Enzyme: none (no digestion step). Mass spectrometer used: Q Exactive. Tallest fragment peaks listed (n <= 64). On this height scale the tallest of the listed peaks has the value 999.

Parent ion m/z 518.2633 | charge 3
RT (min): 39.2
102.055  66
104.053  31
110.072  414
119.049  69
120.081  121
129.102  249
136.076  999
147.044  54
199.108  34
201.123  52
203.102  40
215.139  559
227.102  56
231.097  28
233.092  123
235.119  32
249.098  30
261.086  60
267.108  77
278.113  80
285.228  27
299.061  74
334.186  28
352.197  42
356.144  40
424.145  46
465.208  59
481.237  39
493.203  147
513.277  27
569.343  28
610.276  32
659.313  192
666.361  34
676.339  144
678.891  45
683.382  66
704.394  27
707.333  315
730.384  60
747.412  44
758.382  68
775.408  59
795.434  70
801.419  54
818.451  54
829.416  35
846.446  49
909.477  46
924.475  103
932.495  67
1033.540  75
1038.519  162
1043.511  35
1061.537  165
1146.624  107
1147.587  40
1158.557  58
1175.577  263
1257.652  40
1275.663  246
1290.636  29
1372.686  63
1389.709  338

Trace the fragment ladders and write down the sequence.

Precursor m/z 518.2633 at 3+ works out to 1551.768 Da neutral mass.

y ions in order from the C-terminus, measured from water plus a proton (19.018):
y2 215.139: +196.121 = a gap that may be P + V (this step gives no order)
y3 352.197: +137.058 = H
y4 481.237: +129.040 = E
y5 610.276: +129.039 = E
y6 707.333: +97.057 = P
y ion 1033.540: +326.207 = an open gap
y ion 1146.624: +113.084 = L/I
y ion 1275.663: +129.039 = E
y ion 1389.709: +114.046 = N
How far from the last y ion to MH+? 163.07 = Y

Here is the b series, read from the N-terminus and starting from a proton (1.007):
b2 278.113: +277.106 = a gap that may be N + Y (this step gives no order)
b ion 676.339: +398.226 = an open gap
b ion 775.408: +99.069 = V
b ion 846.446: +71.038 = A

The complement of y 1033.540 lies 156.10 from b 676.339: R

Putting the steps together: YNELRVAPEEH<196.121>. This is not a full sequence. Any L could be I.

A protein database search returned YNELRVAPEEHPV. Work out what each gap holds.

The gap of 196.121 is PV, calculated 196.121.
Calculated mass 1551.768 Da; observed 1551.768 Da.

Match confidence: 99%
Ion assignments:
| m/z | ion |
|---|---|
| 102.055 | Imm-E |
| 110.072 | Imm-H |
| 136.076 | Imm-Y |
| 199.108 | int(PE-CO) |
| 215.139 | y2 |
| 227.102 | int(PE) |
| 235.119 | int(HP) |
| 249.098 | int(EH-H2O) |
| 261.086 | b2-NH3 |
| 267.108 | int(EH) |
| 278.113 | b2 |
| 334.186 | y3-H2O |
| 352.197 | y3 |
| 356.144 | int(PEE) |
| 481.237 | y4 |
| 493.203 | int(PEEH) |
| 513.277 | int(NELR) |
| 610.276 | y5 |
| 659.313 | b5-NH3 |
| 676.339 | b5 |
| 707.333 | y6 |
| 747.412 | a6 |
| 758.382 | b6-NH3 |
| 775.408 | b6 |
| 818.451 | a7 |
| 829.416 | b7-NH3 |
| 846.446 | b7 |
| 1033.540 | y9 |
| 1146.624 | y10 |
| 1257.652 | y11-H2O |
| 1275.663 | y11 |
| 1372.686 | y12-NH3 |
| 1389.709 | y12 |